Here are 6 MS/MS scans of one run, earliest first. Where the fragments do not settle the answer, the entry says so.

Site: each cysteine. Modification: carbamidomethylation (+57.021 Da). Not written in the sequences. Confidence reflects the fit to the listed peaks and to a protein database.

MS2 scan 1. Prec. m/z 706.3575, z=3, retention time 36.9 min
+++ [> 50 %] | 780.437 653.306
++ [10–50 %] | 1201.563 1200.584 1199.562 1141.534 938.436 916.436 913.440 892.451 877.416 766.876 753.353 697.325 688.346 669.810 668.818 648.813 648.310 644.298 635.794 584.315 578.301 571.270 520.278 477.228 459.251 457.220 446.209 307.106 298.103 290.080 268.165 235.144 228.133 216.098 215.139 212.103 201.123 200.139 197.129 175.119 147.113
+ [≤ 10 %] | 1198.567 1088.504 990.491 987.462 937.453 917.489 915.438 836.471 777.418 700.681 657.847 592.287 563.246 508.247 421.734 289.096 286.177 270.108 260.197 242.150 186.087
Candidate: RDQELAAEASQHPVPSGPAR selected as M+1
Est. probability: 0.85
Lower-ranked matches: none of these, probability 0.15
Mods: none; Protein's organism: Giardia intestinalis; Stretches of unproven order: R1-E8, A9-Q11, P13-V14, P15-A19
Interpreted peaks: 175.119 -> y(1) | 457.220 -> b(8)^2 | 459.251 -> y(9)^2 | 584.315 -> y(6) | 668.818 -> b(12)^2 | 766.876 -> b(14)^2 | 780.437 -> y(8) | 913.440 -> b(8) | 917.489 -> y(9) | 1199.562 -> b(11)

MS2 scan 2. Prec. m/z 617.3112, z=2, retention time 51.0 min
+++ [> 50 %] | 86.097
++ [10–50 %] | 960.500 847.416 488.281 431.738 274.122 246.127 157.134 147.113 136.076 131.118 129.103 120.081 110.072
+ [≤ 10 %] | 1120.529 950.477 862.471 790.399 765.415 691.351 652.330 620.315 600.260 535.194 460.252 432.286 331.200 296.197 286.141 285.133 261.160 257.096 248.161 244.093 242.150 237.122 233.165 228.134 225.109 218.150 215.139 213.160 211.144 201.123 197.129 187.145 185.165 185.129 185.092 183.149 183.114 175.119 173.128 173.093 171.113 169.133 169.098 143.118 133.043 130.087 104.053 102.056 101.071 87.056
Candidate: ICIGGEGDALTK
Est. probability: 0.99
Mods: only the fixed ones; Protein's organism: Giardia intestinalis; Stretches of unproven order: G5-D8, A9-L10
Interpreted peaks: 86.097 -> imm L/I | 102.056 -> imm E | 129.103 -> y(1)-H2O | 130.087 -> y(1)-NH3 | 133.043 -> imm C(cam) | 143.118 -> int IG-CO | 147.113 -> y(1) | 157.134 -> int AL-CO | 171.113 -> int IG | 185.129 -> int AL | 187.145 -> int LT-CO | 197.129 -> int LT-H2O | 215.139 -> int LT | 228.134 -> int IGG | 244.093 -> int GGE | 246.127 -> a(2) | 248.161 -> y(2) | 274.122 -> b(2) | 432.286 -> y(4) | 790.399 -> y(8) | 847.416 -> y(9) | 960.500 -> y(10) | 1120.529 -> y(11)

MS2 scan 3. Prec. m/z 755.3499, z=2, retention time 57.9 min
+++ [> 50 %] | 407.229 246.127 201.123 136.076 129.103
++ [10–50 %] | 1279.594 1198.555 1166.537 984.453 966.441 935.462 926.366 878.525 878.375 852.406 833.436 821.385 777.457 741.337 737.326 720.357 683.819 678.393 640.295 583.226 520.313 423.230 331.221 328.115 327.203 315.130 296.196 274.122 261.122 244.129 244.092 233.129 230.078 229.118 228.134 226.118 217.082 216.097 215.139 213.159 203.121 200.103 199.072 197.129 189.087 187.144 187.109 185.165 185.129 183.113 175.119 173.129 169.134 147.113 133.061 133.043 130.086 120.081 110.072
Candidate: DQANLTQACMDLK selected as M+2
Est. probability: 0.60
Lower-ranked matches: none of these, probability 0.40
Interpreted peaks: 129.103 -> y(1)-H2O | 130.086 -> y(1)-NH3 | 133.043 -> imm C(cam) | 147.113 -> y(1) | 216.097 -> a(2) | 244.092 -> b(2) | 315.130 -> b(3) | 737.326 -> y(6) | 966.441 -> y(8)

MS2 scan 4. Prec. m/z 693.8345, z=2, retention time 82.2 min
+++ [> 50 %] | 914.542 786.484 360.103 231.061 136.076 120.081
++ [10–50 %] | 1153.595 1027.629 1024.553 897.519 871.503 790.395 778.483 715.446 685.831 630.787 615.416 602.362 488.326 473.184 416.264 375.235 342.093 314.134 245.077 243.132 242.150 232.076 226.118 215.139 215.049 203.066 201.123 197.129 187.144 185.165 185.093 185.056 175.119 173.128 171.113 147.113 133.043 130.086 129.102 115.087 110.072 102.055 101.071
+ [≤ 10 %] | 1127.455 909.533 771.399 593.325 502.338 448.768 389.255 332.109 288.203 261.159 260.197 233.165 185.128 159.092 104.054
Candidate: ACEDMYLLTLR selected as M+2
Est. probability: 0.99
Mods: only the fixed ones; Protein's organism: Giardia intestinalis; Stretches of unproven order: A1-C2
Interpreted peaks: 102.055 -> imm E | 104.054 -> imm M | 133.043 -> imm C(cam) | 136.076 -> imm Y | 175.119 -> y(1) | 232.076 -> b(2) | 288.203 -> y(2) | 389.255 -> y(3) | 502.338 -> y(4) | 615.416 -> y(5) | 778.483 -> y(6) | 909.533 -> y(7) | 1024.553 -> y(8) | 1153.595 -> y(9)

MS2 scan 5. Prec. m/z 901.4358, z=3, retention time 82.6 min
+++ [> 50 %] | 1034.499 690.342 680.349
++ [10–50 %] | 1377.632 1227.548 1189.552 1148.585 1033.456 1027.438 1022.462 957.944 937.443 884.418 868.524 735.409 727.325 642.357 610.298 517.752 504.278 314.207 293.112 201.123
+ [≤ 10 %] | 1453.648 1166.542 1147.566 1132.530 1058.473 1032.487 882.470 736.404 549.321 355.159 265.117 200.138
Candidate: MDLHLPEAMGASEAVLPAADPAEAHR selected as M+3
Est. probability: 0.90
Mods: none; Stretches of unproven order: M1-L5, P6-A11, S12-A14, A18-D20, P21-R26
Interpreted peaks: 355.159 -> int PAAD | 517.752 -> y(10)^2 | 610.298 -> b(5) | 680.349 -> y(6) | 727.325 -> b(14)^2 | 937.443 -> y(9) | 1034.499 -> y(10) | 1147.566 -> y(11) | 1166.542 -> b(11) | 1453.648 -> b(14)

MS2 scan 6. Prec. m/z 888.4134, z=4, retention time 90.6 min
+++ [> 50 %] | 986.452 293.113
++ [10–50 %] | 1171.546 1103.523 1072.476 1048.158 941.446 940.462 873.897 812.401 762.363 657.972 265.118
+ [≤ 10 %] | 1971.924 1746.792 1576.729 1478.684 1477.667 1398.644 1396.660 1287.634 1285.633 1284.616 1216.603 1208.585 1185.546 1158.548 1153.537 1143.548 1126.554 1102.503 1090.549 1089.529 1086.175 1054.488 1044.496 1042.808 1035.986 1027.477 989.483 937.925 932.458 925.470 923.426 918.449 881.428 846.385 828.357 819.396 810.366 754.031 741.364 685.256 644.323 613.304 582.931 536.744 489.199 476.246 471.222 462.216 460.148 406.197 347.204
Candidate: YEIPEFDTHTLMVPGAPCSDALYQAQHEATR selected as M+3
Est. probability: 0.99
Mods: only the fixed ones; Protein's organism: Giardia intestinalis; Stretches of unproven order: Y1-E2, P4-H9, T10-M12, G15-A16, P17-D20, A29-R31
Interpreted peaks: 265.118 -> a(2) | 293.113 -> b(2) | 347.204 -> y(3) | 406.197 -> b(3) | 460.148 -> int PCSD | 462.216 -> y(8)-NH3^2 | 476.246 -> y(4) | 489.199 -> int PEFD | 582.931 -> y(15)^3 | 613.304 -> y(5) | 644.323 -> y(11)^2 | 657.972 -> y(18)^3 | 741.364 -> y(6) | 812.401 -> y(7) | 873.897 -> y(15)^2 | 923.426 -> y(8)-NH3 | 937.925 -> y(17)^2 | 940.462 -> y(8) | 986.452 -> y(18)^2 | 1027.477 -> y(19)-NH3^2 | 1035.986 -> y(19)^2 | 1048.158 -> y(28)^3 | 1103.523 -> y(9) | 1208.585 -> y(22)^2 | 1216.603 -> y(10) | 1287.634 -> y(11) | 1477.667 -> b(12) | 1576.729 -> b(13) | 1746.792 -> y(15)

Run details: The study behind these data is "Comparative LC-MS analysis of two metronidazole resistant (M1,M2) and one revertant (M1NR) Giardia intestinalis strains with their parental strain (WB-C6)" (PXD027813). Organism: Giardia lamblia ATCC 50803. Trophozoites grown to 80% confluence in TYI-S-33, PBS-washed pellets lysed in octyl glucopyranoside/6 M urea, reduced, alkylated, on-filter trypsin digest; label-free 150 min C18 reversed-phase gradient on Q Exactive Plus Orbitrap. The sample was digested using trypsin. Which instrument and fragmentation? Q Exactive Plus and HCD.